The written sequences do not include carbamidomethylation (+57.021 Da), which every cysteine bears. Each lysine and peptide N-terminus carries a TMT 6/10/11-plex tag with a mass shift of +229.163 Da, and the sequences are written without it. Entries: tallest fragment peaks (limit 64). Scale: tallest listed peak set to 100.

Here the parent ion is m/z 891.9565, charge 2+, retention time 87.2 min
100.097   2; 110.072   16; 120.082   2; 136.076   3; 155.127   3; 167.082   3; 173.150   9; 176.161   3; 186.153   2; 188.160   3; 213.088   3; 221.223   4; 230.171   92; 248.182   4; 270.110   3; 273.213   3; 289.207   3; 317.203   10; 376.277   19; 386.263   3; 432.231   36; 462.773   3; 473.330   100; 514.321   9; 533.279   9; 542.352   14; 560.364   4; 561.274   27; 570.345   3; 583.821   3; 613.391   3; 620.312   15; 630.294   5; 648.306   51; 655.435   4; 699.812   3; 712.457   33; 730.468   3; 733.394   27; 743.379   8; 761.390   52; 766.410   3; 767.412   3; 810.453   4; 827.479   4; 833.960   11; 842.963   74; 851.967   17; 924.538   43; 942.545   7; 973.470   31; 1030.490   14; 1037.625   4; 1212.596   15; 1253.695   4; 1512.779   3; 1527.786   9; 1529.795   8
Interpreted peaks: y1 = 376.277, y2 = 473.330, b1 = 317.203, b2 = 432.231, b3 = 561.274, b4 = 648.306, b5 = 761.390, b7 = 973.470, b8 = 1030.490, y3-H3PO4 = 542.352, y4-H3PO4 = 655.435, y5-H3PO4 = 712.457, y6-H3PO4 = 827.479, y7-H3PO4 = 924.538, y7-H3PO4^2 = 462.773, y8-H3PO4 = 1037.625, y10-H3PO4 = 1253.695, b4-H2O = 630.294, b5-H2O = 743.379, b10-H3PO4 = 1212.596, a1 = 289.207, a3 = 533.279, a4 = 620.312, a5 = 733.394, parent-H3PO4^2 = 842.963, internal PD = 213.088, internal PDG = 270.110, tag ion = 230.171
Possible peptides:
  SDESLPDGLS(ph)PK [0.99]
Chemical formula: C68[13C]8H126N15[15N]2O29P | Theoretical neutral mass: 1781.8854 Da | Backbone bonds with an ion: 9 of 11 | Protein's organism: Mus musculus | Precursor neutral mass: 1781.898 Da

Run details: This one is from Mus musculus. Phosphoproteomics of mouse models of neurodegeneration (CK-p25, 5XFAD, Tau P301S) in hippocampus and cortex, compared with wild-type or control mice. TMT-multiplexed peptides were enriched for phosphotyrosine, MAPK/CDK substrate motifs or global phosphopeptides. The digest was prepared with trypsin. Fragmentation type: HCD.